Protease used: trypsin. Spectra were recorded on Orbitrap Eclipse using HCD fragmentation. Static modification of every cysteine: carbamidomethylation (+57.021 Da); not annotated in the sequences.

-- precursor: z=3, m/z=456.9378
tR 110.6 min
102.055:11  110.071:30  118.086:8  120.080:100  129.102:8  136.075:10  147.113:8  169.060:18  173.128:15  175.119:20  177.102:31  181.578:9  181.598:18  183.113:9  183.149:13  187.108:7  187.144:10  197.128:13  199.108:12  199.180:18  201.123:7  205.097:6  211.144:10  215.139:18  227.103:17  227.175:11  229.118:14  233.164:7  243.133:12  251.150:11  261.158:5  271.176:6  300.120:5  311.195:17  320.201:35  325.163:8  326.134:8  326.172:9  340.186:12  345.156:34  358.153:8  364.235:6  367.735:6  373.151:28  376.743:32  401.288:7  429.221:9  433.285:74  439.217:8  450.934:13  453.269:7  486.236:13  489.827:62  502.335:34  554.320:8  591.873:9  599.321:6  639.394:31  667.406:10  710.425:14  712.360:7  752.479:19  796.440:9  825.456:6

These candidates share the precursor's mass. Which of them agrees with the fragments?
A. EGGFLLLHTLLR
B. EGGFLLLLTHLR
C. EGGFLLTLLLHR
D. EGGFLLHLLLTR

A

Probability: 0.99
Fragment assignments: 102.055 is a1, 110.071 is immonium H, 120.080 is immonium F, 169.060 is b2-H2O, 175.119 is y1, 177.102 is internal GF-CO, 187.144 is internal TL-CO, 197.128 is internal TL-H2O, 199.180 is internal LL-CO, 205.097 is internal GF, 215.139 is internal TL, 227.175 is internal LL, 233.164 is internal FL-CO, 251.150 is internal LH, 261.158 is internal FL, 271.176 is y2-NH3, 311.195 is y5-H2O^2+, 320.201 is y5^2+, 364.235 is internal LLH, 367.735 is y6-H2O^2+, 373.151 is b4-H2O, 376.743 is y6^2+, 401.288 is y3, 433.285 is y7^2+, 450.934 is precursor-H2O^3+, 486.236 is b5-H2O, 489.827 is y8^2+, 502.335 is y4, 591.873 is y10^2+, 599.321 is b6-H2O, 639.394 is y5, 752.479 is y6